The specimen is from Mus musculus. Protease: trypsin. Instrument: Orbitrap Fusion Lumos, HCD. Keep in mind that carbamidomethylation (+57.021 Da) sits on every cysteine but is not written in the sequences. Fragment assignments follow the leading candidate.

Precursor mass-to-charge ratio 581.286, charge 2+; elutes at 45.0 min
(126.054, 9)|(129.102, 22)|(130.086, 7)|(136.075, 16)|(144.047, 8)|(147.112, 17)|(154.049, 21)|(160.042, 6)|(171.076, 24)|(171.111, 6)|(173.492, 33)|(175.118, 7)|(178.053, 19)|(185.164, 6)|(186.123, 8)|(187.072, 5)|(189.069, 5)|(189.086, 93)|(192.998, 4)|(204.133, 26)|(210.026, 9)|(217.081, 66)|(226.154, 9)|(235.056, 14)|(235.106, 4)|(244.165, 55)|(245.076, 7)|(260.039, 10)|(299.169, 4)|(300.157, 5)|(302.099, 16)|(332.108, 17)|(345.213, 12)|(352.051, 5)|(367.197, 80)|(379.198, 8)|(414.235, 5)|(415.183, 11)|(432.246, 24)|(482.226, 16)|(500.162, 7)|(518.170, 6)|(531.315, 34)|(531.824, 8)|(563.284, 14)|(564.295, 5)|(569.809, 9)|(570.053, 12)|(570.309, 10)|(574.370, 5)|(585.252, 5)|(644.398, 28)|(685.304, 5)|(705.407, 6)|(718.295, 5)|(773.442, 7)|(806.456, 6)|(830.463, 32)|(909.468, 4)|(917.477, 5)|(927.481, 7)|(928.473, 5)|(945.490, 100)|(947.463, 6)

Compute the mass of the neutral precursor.
Applying (m/z − 1.00728) × 2 yields 1160.557 Da.

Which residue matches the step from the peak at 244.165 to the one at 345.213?
The spacing comes out at 101.048. That corresponds to threonine (T), residue mass 101.048.

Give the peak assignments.
m/z 147.11: y1
m/z 244.17: y2
m/z 345.21: y3
m/z 432.25: y4
m/z 531.32: y5
m/z 644.40: y6
m/z 773.44: y7
m/z 830.46: y8
m/z 945.49: y9
m/z 217.08: b2
m/z 332.11: b3
m/z 518.17: b5
m/z 129.10: y1-H2O
m/z 130.09: y1-NH3
m/z 226.15: y2-H2O
m/z 414.24: y4-H2O
m/z 927.48: y9-H2O
m/z 928.47: y9-NH3
m/z 500.16: b5-H2O
m/z 189.09: a2
m/z 187.07: internal GE
m/z 245.08: internal ED
m/z 300.16: internal GEI
m/z 302.10: internal EDG
m/z 415.18: internal DGEI

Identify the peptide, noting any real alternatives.
SEDGEIVSTPK
How sure: almost certain, 99%
Also possible: none in contention

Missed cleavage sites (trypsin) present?
No missed cleavages.

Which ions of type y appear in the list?
y1, y2, y3, y4, y5, y6, y7, y8 and y9.